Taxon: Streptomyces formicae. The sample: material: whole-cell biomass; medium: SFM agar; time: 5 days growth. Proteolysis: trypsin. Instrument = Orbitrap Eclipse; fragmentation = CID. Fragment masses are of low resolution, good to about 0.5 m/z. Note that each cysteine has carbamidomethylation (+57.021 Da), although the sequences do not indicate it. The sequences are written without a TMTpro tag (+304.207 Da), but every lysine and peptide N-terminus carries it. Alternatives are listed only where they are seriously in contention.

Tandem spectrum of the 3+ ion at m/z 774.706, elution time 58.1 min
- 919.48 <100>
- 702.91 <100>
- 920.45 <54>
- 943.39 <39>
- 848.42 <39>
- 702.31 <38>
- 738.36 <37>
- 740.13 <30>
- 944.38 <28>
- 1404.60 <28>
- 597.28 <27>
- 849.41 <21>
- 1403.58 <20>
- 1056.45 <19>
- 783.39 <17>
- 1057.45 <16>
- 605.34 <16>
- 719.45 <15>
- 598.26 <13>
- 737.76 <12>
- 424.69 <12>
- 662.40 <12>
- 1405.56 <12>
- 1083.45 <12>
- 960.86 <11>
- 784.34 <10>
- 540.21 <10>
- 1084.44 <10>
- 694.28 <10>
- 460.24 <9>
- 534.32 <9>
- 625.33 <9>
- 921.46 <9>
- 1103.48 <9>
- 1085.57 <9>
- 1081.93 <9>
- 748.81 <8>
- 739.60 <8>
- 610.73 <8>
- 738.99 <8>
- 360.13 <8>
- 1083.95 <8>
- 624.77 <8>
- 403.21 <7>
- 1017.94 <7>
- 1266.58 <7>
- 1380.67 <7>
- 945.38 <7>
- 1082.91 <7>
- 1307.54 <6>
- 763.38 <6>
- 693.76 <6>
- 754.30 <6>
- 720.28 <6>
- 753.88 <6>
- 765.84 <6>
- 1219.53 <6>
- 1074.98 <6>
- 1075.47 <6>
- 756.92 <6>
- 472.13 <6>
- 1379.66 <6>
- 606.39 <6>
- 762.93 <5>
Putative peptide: TAGAGGEAPSYICWGHNNR 99%
Mods: only the fixed ones
Monoisotopic mass: 2321.0932 Da
Explained intensity: 62%
Source protein: Glutamine synthetase type I (KY5_2234c, A0A291Q6M2)
Protein positions: 351-369
Observed mass: 2321.096 Da
Order not shown by the fragments: T1-G3, P9-S10
Assignments:
403.21	y3 +NNR
540.21	y4 +H
597.28	y5 +G
783.39	y6 +W
943.39	y7 +C
472.13	y7 2+
1056.45	y8 +I
1219.53	y9 +Y
610.73	y9 2+
1403.58	y11 +PS
702.31	y11 2+
737.76	y12 2+ +A
534.32	b3 +TAG
605.34	b4 +A
662.40	b5 +G
719.45	b6 +G
848.42	b7 +E
424.69	b7 2+
919.48	b8 +A
1103.48	b10 +PS
1266.58	b11 +Y
1379.66	b12 +I
960.86	b16 2+
1017.94	b17 2+ +N
1074.98	b18 2+ +N
624.77	b11-H2O 2+
460.24	b8 2+ or b2-NH3
598.26	y5 isotope
606.39	b4 isotope
720.28	b6 isotope
784.34	y6 isotope
849.41	b7 isotope
920.45	b8 isotope
944.38	y7 isotope
1057.45	y8 isotope